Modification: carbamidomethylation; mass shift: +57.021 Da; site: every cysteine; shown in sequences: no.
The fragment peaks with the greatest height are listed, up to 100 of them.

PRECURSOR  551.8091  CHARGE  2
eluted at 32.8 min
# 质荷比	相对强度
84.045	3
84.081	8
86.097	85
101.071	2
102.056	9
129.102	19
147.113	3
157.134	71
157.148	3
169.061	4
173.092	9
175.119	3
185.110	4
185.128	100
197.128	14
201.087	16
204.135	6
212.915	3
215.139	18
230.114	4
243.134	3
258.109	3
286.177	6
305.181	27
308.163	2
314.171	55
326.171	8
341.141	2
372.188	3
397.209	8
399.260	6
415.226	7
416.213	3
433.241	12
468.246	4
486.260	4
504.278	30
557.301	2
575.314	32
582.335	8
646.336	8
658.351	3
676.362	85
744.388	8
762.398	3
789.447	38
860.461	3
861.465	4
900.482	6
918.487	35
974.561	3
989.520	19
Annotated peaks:
84.05: imm E-H2O
84.08: imm K-NH3
86.10: imm L/I
101.07: imm Q
102.06: imm E
129.10: y1-H2O
147.11: y1
157.13: a2
173.09: int TA
185.13: b2
197.13: int IT-H2O
201.09: int AE
204.14: y2
215.14: int IT
230.11: int QT
243.13: int EI
286.18: a3
305.18: y3
314.17: b3
372.19: int TAAQ
415.23: y4-H2O
416.21: y4-NH3
433.24: y4
504.28: y5
557.30: y6-H2O
575.31: y6
658.35: y7-H2O
676.36: y7
789.45: y8
900.48: y9-H2O
918.49: y9
989.52: y10
Rank 1: LAEITAAQTGK (0.99)
Chemical formula: C47H83N13O17; Calculated mass: 1101.6030 Da; Share of listed intensity explained: 89%; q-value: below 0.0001; Precursor neutral mass: 1101.604 Da; Residues the ladder does not order: none

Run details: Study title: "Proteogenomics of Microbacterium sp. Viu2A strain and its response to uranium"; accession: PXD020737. The sample was obtained from Microbacterium sp. Conditions of this sample: strain: Viu2A. Digested with trypsin. Acquisition was done on Q Exactive HF.